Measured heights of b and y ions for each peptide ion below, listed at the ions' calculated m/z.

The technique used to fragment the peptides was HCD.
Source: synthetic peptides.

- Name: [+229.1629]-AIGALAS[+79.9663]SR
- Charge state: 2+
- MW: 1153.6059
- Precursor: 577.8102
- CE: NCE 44
m/z;相対強度;帰属
175.119;689;y1+
262.151;240;y2+
301.207;689;b1+
414.291;250;b2+
471.313;539;b3+
542.350;999;b4+
655.434;430;b5+
726.471;40;b6+
//

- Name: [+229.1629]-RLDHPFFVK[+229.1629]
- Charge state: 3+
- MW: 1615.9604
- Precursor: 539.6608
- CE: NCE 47
m/z;相対強度;帰属
193.639;150;b1++
250.181;30;b2++
307.695;999;b3++
376.224;160;b4++
376.276;649;y1+
386.271;190;b1+
424.751;90;b5++
475.344;340;y2+
498.285;70;b6++
499.355;80;b2+
614.382;619;b3+
622.413;350;y3+
751.441;110;b4+
769.481;140;y4+
866.534;50;y5+
//

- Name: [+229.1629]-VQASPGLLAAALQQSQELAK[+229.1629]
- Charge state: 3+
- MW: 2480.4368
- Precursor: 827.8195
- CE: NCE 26
m/z;相対強度;帰属
329.239;62;b1+
376.276;999;y1+
447.313;936;y2+
457.297;42;b2+
516.798;104;y7++
528.334;125;b3+
560.397;541;y3+
580.827;104;y8++
615.366;250;b4+
637.369;62;y9++
689.440;416;y4+
708.406;21;y11++
769.441;62;b6+
800.467;62;y13++
817.498;333;y5+
882.525;250;b7+
904.530;770;y6+
995.609;187;b8+
1032.589;458;y7+
1066.646;208;b9+
1137.683;229;b10+
1160.647;312;y8+
1208.720;250;b11+
1273.731;125;y9+
1321.804;229;b12+
1344.768;62;y10+
1415.806;21;y11+
1449.863;104;b13+
//

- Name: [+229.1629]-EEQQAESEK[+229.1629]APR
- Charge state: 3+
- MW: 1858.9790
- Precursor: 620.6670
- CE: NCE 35
m/z;相対強度;帰属
350.737;500;y4++
359.213;250;b1+
458.774;999;y6++
488.255;500;b2+
616.314;500;b3+
744.373;250;b4+
751.394;250;y11++
759.396;250;b9++
843.441;250;b11++
944.452;250;b6+
//

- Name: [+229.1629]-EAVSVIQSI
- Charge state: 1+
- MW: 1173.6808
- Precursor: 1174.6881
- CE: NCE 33
m/z;相対強度;帰属
347.193;20;y3+
359.213;240;b1+
430.250;490;b2+
529.318;649;b3+
616.350;999;b4+
715.419;969;b5+
828.503;709;b6+
956.561;370;b7+
1043.593;120;b8+
//

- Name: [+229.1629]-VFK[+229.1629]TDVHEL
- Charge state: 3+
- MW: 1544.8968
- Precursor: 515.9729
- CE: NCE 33
m/z;相対強度;帰属
132.102;20;y1+
261.145;10;y2+
329.239;20;b1+
398.203;60;y3+
417.286;20;b3++
467.810;10;b4++
497.272;50;y4+
525.323;999;b5++
574.858;789;b6++
643.387;150;b7++
//

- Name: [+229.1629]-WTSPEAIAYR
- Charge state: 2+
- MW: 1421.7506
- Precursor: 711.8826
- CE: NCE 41
m/z;相対強度;帰属
175.119;999;y1+
338.182;150;y2+
409.219;170;y3+
410.222;30;y7++
416.250;509;b1+
517.297;320;b2+
522.303;80;y4+
593.341;490;y5+
604.329;629;b3+
722.383;40;y6+
819.436;270;y7+
830.425;709;b5+
901.462;609;b6+
906.468;190;y8+
1007.516;310;y9+
1014.546;100;b7+
1085.583;50;b8+
//

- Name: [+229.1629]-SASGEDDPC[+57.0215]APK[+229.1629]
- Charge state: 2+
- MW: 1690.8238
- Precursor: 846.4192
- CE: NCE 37
m/z;相対強度;帰属
317.202;170;b1+
376.276;120;y1+
388.239;120;b2+
473.328;799;y2+
475.271;120;b3+
544.366;160;y3+
661.335;80;b5+
704.396;50;y4+
776.362;370;b6+
801.449;839;y5+
891.389;999;b7+
916.476;90;y6+
1148.473;90;b9+
1219.510;120;b10+
1304.599;50;y10+
//

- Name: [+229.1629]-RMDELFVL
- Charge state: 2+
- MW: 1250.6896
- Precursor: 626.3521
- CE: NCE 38
m/z;相対強度;帰属
132.102;80;y1+
231.170;130;y2+
378.239;10;y3+
381.194;649;b4++
386.271;30;b1+
437.736;529;b5++
511.271;999;b6++
560.805;250;b7++
632.339;120;b3+
761.381;180;b4+
874.465;280;b5+
1021.534;340;b6+
1120.602;30;b7+
//

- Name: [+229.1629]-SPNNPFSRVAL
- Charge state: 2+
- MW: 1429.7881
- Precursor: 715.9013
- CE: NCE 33
m/z;相対強度;帰属
132.102;12;y1+
203.139;75;y2+
317.202;999;b1+
458.309;37;y4+
528.298;112;b3+
545.341;75;y5+
557.804;100;y10++
565.301;537;b8++
614.835;275;b9++
642.341;624;b4+
650.354;524;b10++
692.409;50;y6+
789.462;300;y7+
886.462;125;b6+
903.505;87;y8+
973.494;50;b7+
1017.548;50;y9+
1114.600;812;y10+
//

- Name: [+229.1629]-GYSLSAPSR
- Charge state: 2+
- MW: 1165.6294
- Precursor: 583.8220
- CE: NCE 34
m/z;相対強度;帰属
175.119;684;y1+
262.151;43;y2+
287.192;217;b1+
359.204;250;y3+
430.241;119;y4+
450.255;174;b2+
517.273;174;y5+
537.287;250;b3+
630.357;119;y6+
650.371;358;b4+
717.389;261;y7+
737.403;739;b5+
808.440;999;b6+
880.452;130;y8+
992.525;250;b8+
//

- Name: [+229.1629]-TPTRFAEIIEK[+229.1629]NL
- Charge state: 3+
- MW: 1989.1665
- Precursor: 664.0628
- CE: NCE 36
m/z;相対強度;帰属
246.145;70;y2+
331.218;739;b1+
343.213;420;b4++
452.266;80;b6++
516.787;999;b7++
529.318;100;b3+
573.329;609;b8++
603.403;629;y3+
629.871;280;b9++
694.393;440;b10++
732.445;859;y4+
830.485;879;y12++
845.529;639;y5+
958.613;460;y6+
1032.568;130;b7+
1087.656;110;y7+
1145.652;70;b8+
1158.693;110;y8+
1305.762;140;y9+
1387.778;130;b10+
//

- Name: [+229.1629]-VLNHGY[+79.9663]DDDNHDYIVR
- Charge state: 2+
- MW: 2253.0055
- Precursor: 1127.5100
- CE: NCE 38
m/z;相対強度;帰属
175.119;589;y1+
274.187;140;y2+
329.239;729;b1+
387.271;130;y3+
442.323;470;b2+
550.335;999;y4+
556.366;529;b3+
693.424;220;b4+
750.446;90;b5+
781.301;80;y12++
802.421;160;y6+
852.846;210;b12++
916.464;689;y7+
934.378;120;b13++
1031.490;280;y8+
1108.503;120;b7+
1146.517;300;y9+
1223.530;80;b8+
1338.557;80;b9+
//

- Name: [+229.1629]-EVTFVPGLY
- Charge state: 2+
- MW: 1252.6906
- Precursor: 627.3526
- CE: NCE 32
m/z;相対強度;帰属
182.081;80;y1+
295.165;90;y2+
352.187;30;y3+
359.213;30;b1+
449.239;400;y4+
458.281;60;b2+
559.329;160;b3+
706.397;799;b4+
805.466;999;b5+
959.540;310;b7+
1072.624;30;b8+
//